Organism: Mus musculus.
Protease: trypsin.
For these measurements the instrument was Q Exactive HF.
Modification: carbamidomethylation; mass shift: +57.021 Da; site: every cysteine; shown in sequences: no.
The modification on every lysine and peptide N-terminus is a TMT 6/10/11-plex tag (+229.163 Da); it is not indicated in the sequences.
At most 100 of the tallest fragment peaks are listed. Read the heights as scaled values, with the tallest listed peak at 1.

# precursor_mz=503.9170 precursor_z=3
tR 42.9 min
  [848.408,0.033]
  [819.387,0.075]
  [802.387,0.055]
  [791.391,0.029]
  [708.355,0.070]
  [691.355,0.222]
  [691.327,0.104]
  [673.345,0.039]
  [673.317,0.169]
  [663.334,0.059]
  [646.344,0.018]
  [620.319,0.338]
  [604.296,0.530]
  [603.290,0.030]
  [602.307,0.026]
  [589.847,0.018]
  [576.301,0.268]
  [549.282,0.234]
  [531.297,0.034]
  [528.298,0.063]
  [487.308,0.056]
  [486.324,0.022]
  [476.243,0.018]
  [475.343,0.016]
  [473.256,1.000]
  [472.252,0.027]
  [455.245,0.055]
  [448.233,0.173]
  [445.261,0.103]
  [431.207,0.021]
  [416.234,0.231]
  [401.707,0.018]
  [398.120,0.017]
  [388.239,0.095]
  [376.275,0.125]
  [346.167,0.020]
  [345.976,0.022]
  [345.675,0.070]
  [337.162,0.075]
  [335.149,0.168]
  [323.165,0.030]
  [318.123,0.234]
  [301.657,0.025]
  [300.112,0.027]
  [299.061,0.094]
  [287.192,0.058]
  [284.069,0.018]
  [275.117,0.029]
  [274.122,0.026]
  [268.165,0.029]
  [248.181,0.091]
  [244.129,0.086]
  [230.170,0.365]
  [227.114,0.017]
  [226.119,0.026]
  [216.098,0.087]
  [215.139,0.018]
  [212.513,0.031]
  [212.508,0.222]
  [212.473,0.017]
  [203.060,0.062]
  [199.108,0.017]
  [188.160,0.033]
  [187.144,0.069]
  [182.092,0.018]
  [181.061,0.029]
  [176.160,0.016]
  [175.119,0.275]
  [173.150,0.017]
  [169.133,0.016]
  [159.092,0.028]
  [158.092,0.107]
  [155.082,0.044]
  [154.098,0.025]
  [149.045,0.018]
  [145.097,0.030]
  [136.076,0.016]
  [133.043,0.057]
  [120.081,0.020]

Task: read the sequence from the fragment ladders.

Precursor neutral mass is 1508.729 Da (m/z 503.9170, charge state 3+).

For the y series, read from the C-terminus and start from water plus a proton (19.018):
y1 175.119: +156.101 = R
y2 335.149: +160.030 = C(+57.02)
y3 448.233: +113.084 = L/I
y4 549.282: +101.049 = T
y5 620.319: +71.037 = A
y6 691.355: +71.036 = A
From the last y ion to the intact peptide (MH+): 818.38 = a gap, left open

b series, read from the N-terminus, starting from a proton (1.007):
b1 287.192: +286.185 = G with the terminal +229.16
b2 416.234: +129.042 = E
b3 473.256: +57.022 = G
b4 604.296: +131.040 = M
b5 691.327: +87.031 = S
b6 819.387: +128.060 = Q

Matched peptide: GEGMSQAATICR. Calculated mass: 1508.728 Da. The masses do not tell L from I, so that choice is not read from the ladders.

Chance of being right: 99%
Peaks accounted for:
m/z 133.043: C(cam) immonium
m/z 158.092: y1-NH3
m/z 175.119: y1
m/z 187.144: internal TI-CO
m/z 215.139: internal TI
m/z 216.098: internal SQ
m/z 226.119: internal AAT-H2O
m/z 230.170: intact tag
m/z 244.129: internal AAT
m/z 274.122: internal IC
m/z 287.192: b1
m/z 301.657: y5-H2O^2
m/z 318.123: y2-NH3
m/z 335.149: y2
m/z 388.239: a2
m/z 416.234: b2
m/z 431.207: y3-NH3
m/z 445.261: a3
m/z 448.233: y3
m/z 455.245: b3-H2O
m/z 473.256: b3
m/z 549.282: y4
m/z 576.301: a4
m/z 602.307: y5-H2O
m/z 603.290: y5-NH3
m/z 604.296: b4
m/z 620.319: y5
m/z 663.334: a5
m/z 673.317: b5-H2O
m/z 673.345: y6-H2O
m/z 691.327: b5
m/z 691.355: y6
m/z 791.391: a6
m/z 802.387: y7-NH3
m/z 819.387: b6